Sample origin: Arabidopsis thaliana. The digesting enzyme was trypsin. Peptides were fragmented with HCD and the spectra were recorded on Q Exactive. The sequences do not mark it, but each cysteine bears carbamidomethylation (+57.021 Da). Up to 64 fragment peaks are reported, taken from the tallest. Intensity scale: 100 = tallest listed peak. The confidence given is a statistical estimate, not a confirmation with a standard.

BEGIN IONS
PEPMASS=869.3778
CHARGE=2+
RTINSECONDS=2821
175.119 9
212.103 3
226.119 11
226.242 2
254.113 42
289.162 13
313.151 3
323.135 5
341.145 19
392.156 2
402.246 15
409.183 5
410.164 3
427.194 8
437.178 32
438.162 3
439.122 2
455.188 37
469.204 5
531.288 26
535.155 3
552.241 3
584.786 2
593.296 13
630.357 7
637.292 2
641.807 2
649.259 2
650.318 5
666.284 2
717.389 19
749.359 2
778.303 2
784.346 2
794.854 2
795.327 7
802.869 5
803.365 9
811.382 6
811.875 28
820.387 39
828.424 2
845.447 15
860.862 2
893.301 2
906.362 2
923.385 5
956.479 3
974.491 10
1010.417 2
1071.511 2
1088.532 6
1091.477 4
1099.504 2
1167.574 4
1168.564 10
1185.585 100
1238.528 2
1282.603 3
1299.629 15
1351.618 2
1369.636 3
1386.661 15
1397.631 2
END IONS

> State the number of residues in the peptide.
Length: 14 residues.

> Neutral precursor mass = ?
From (m/z − 1.00728) × 2 we get 1736.741 Da.

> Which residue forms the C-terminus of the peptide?
It is arginine (R).

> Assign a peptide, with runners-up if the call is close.
[Acetyl]-T[Phospho]QSNPNEQSVELNR
Estimated confidence: 99%

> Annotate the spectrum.
175.12 -> y1, 212.10 -> internal NP, 254.11 -> b2-H3PO4, 289.16 -> y2, 341.15 -> b3-H3PO4, 402.25 -> y3, 427.19 -> internal QSNP, 439.12 -> b3, 455.19 -> b4-H3PO4, 469.20 -> internal PNEQ, 531.29 -> y4, 535.16 -> b4-H2O, 552.24 -> b5-H3PO4, 584.79 -> y10-NH3 2+, 593.30 -> y10 2+, 630.36 -> y5, 641.81 -> y11-NH3 2+, 650.32 -> y11 2+, 666.28 -> b6-H3PO4, 717.39 -> y6, 795.33 -> b7-H3PO4, 820.39 -> precursor-H3PO4 2+, 828.42 -> y7-NH3, 845.45 -> y7, 860.86 -> precursor-NH3 2+, 893.30 -> b7, 923.39 -> b8-H3PO4, 956.48 -> y8-H2O, 974.49 -> y8, 1010.42 -> b9-H3PO4, 1071.51 -> y9-NH3, 1088.53 -> y9, 1167.57 -> y10-H2O, 1168.56 -> y10-NH3, 1185.59 -> y10, 1238.53 -> b11-H3PO4, 1282.60 -> y11-NH3, 1299.63 -> y11, 1351.62 -> b12-H3PO4, 1369.64 -> y12-NH3, 1386.66 -> y12

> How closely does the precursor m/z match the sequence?
Theoretical m/z 869.3756; mass error +2.5 ppm.

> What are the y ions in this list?
y1, y2, y3, y4, y5, y6, y7, y8, y9, y10, y11 and y12.

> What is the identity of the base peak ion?
m/z: 1185.585 | Ion: y10 | Description: the last 10 residues (PNEQSVELNR), charge 1+

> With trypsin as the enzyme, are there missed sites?
None.